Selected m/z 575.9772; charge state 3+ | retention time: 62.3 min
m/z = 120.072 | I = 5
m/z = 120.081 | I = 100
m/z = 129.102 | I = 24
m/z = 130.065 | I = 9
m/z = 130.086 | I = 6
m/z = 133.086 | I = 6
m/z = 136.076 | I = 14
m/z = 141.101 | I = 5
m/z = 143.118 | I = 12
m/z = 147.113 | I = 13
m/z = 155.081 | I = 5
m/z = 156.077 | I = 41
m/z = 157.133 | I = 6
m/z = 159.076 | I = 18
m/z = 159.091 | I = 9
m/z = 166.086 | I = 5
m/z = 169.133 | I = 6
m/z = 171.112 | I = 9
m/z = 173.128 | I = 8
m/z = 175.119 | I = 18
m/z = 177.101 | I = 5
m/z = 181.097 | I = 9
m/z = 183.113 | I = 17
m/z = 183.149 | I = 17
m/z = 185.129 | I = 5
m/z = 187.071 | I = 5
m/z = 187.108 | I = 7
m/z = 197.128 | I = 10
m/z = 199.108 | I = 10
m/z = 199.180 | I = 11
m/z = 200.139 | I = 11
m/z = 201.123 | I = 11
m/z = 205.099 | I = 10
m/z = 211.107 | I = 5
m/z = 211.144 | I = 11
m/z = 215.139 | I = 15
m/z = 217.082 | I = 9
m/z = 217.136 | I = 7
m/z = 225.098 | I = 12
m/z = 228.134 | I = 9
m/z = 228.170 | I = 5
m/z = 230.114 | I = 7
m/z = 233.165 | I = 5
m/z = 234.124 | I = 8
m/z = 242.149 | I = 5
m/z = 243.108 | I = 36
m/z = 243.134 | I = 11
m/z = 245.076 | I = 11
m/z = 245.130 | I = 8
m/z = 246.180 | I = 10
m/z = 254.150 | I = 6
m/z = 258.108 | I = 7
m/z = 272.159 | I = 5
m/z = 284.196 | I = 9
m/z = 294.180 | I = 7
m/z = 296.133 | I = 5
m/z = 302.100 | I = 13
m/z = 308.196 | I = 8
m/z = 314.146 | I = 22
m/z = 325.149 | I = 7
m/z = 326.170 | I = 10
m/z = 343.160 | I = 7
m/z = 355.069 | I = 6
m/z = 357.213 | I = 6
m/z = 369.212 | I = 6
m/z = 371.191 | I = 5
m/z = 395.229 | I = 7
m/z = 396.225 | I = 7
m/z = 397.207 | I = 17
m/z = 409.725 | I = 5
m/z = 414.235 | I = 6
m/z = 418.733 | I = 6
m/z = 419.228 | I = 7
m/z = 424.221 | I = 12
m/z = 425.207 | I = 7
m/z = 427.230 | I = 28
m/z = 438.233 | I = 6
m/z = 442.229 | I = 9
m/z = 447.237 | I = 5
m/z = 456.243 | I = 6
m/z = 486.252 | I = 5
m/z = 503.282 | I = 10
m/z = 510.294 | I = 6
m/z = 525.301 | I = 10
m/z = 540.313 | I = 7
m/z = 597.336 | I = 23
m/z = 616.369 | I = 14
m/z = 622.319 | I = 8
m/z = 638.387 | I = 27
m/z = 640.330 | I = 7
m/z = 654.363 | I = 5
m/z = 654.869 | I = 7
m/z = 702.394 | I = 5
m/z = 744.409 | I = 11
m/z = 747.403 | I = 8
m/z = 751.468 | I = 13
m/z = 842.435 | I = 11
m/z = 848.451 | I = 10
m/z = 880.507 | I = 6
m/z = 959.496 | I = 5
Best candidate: QVDVPTLTGAFGILASH (0.99)
Chemical formula: C78H124N20O24
Calculated mass: 1724.9097 Da
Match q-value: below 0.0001
Protein: ATP synthase F(1) complex subunit delta, mitochondrial (Atp5f1d, Q9D3D9)
Organism: Mus musculus
Measured neutral mass: 1724.910 Da
Peptide ends: one end was not made by the enzyme
Stretches of unproven order: Q1-V2, P5-T6, L7-A10
Peak annotations: {"y1": 156.08, "y2": 243.11, "y3": 314.15, "y4": 427.23, "y5": 540.31, "y6": 597.34, "y7": 744.41, "b2": 228.13, "b3": 343.16, "b4": 442.23, "b6": 640.33, "y2-H2O": 225.10, "y3-H2O": 296.13, "b2-NH3": 211.11, "b3-H2O": 325.15, "b4-H2O": 424.22, "b4-NH3": 425.21, "b6-H2O": 622.32, "a2": 200.14, "a4": 414.24, "int TGA": 230.11, "int LTG-H2O": 254.15, "int LTG": 272.16, "int GIL": 284.20, "imm(F)": 120.08}

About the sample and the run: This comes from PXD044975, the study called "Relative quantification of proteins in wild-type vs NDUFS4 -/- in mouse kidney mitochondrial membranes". Biological source: Mus musculus. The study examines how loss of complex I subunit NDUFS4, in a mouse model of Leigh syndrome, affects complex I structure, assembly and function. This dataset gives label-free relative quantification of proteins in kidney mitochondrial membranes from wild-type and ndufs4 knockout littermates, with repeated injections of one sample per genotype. Experimental condition: material: kidney mitochondrial membranes; genotype: wild type; health: healthy; time: age 4-5 weeks. Digestion: trypsin. The instrument was Q Exactive HF, and the fragmentation method was HCD.